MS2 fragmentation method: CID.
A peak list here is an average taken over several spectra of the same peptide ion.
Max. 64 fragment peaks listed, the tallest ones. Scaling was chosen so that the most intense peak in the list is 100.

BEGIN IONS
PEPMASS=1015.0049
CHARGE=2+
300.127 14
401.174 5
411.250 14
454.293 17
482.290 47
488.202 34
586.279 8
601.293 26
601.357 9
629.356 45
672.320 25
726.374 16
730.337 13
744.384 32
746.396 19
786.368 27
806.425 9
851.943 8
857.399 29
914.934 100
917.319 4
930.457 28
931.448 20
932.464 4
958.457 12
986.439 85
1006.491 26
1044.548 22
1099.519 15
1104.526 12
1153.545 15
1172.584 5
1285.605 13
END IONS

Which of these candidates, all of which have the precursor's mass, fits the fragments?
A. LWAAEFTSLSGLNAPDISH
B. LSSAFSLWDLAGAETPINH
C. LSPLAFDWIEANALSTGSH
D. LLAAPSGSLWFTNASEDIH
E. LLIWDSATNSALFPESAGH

Pick C, LSPLAFDWIEANALSTGSH.

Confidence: secure
Labelled peaks: 300.127 = y3, 401.174 = y4, 411.250 = b4, 454.293 = a5, 482.290 = b5, 488.202 = y5, 601.293 = y6, 601.357 = a6, 629.356 = b6, 672.320 = y7, 726.374 = b7-H2O, 730.337 = internal PLAFDW, 744.384 = b7, 786.368 = y8, 857.399 = y9, 914.934 = y17^2, 930.457 = b8, 931.448 = b8 iso1, 932.464 = b8 iso2, 958.457 = y18^2, 986.439 = y10, 1006.491 = parent-NH3^2, 1099.519 = y11, 1172.584 = b10, 1285.605 = y12